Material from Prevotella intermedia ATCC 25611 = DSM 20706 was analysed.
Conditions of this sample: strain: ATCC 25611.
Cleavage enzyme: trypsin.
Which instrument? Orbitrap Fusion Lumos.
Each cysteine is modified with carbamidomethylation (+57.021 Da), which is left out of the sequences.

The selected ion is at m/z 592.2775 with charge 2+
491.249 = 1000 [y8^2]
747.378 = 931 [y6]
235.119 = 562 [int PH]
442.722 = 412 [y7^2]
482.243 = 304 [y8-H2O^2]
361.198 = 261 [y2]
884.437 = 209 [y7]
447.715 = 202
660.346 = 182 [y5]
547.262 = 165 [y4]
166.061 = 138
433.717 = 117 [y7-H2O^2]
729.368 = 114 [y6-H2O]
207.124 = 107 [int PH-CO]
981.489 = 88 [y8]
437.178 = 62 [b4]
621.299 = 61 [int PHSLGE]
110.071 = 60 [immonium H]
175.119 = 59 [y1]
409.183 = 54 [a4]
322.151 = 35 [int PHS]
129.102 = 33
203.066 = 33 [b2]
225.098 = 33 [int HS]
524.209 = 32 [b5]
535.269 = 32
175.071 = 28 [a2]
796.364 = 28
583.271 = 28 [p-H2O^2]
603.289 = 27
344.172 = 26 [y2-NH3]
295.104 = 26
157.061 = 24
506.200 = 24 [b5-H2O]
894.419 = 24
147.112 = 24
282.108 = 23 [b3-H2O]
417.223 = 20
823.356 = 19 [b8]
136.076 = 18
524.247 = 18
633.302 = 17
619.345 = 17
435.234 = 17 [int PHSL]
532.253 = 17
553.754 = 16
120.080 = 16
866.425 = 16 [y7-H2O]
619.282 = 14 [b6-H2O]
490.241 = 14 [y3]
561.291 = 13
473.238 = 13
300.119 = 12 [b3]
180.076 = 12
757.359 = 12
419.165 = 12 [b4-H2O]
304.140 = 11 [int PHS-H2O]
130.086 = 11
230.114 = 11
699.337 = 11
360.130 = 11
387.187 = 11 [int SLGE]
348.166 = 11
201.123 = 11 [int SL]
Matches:
1. SDPHSLGEWR, very high
Matched intensity: 86% | Cleavages seen: 8 of 9 | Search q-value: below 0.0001 | Observed mass: 1182.540 Da | Order not fixed by the main ion series: S1-D2